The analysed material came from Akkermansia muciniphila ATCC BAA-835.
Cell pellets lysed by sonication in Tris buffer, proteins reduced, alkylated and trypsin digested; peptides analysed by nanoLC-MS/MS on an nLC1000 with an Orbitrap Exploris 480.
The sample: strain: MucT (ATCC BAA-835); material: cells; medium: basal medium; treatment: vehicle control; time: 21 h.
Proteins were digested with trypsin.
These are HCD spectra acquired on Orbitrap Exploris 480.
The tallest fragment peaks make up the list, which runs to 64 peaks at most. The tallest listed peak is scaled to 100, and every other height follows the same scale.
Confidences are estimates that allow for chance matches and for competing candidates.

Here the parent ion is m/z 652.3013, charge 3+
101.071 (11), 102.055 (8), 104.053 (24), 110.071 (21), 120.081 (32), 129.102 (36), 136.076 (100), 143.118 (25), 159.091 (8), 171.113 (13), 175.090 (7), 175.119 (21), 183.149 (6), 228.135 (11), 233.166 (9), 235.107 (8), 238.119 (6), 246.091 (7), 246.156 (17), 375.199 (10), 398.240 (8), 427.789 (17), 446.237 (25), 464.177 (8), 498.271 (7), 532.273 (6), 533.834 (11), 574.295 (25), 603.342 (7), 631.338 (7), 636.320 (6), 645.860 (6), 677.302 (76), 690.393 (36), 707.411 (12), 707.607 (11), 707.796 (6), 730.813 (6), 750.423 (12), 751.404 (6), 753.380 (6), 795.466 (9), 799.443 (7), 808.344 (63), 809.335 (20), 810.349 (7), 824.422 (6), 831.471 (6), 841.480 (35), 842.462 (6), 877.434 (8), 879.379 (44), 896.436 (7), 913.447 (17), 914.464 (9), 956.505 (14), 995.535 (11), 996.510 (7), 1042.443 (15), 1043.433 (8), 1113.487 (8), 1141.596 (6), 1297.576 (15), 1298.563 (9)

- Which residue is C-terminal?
  That is arginine (R).

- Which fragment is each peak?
  y1 +R at 175.119, y2 +A at 246.156, y3 +E at 375.199, y4 +A at 446.237, y5 +Q at 574.295, y6 +C at 677.302, y7 +M at 808.344, y8 +A at 879.379, y9 +Y at 1042.443, y10 +A at 1113.487, y12 +PS at 1297.576, b2 +GI at 171.113, b4 +LN at 398.240, b9 at 913.447, a2 at 143.118, int(LN) at 228.135, int(AY) at 235.107, int(NM) at 246.091, immonium Q at 101.071, immonium E at 102.055, immonium M at 104.053, immonium Y at 136.076

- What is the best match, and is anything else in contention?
  * GILNMEPSAYAMCQAEAR (confidence 99%)

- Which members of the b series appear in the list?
  b2, b4 and b9.

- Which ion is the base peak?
  The ion at m/z 136.076 is immonium Y, corresponding to the immonium ion of tyrosine.